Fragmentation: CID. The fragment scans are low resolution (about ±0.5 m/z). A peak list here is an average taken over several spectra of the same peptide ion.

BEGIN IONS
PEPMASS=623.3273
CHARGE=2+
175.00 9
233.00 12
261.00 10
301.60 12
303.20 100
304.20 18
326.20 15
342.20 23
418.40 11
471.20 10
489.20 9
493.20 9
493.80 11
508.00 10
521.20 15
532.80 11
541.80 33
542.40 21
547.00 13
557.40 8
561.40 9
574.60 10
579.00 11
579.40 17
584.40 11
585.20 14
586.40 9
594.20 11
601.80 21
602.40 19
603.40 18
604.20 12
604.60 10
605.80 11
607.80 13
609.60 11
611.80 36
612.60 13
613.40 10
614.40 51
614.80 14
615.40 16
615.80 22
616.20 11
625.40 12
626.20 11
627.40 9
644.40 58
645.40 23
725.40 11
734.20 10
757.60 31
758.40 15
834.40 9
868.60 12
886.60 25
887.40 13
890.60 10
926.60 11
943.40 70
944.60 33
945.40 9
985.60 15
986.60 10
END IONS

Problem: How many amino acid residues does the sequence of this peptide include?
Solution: Residue count: 10.

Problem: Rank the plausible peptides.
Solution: YPVELPEDKR (firm)

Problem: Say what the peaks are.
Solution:
- y2, 303.20
- b8, 943.40
- y5, 644.40
- precursor-H2O++, 614.40
- b8 isotope, 944.60
- y9++, 541.80
- y6, 757.60
- y7, 886.60
- b3-H2O, 342.20
- y5 isotope, 645.40
- b5, 602.40
- y8, 985.60
- y6 isotope, 758.40
- y7 isotope, 887.40
- b5-H2O, 584.40
- y3, 418.40
- b4-H2O, 471.20
- y8 isotope, 986.60
- b2, 261.00
- b4, 489.20
- y1, 175.00

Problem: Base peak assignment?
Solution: Identity of m/z 303.20: y2 - the last 2 residues (KR), charge 1+.

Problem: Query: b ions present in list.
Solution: b2, b4, b5 and b8.

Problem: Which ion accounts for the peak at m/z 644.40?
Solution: That peak, m/z 644.40, is y5: the last 5 residues (PEDKR), charge 1+.

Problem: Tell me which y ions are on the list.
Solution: y1, y2, y3, y5, y6, y7, y8 and y9.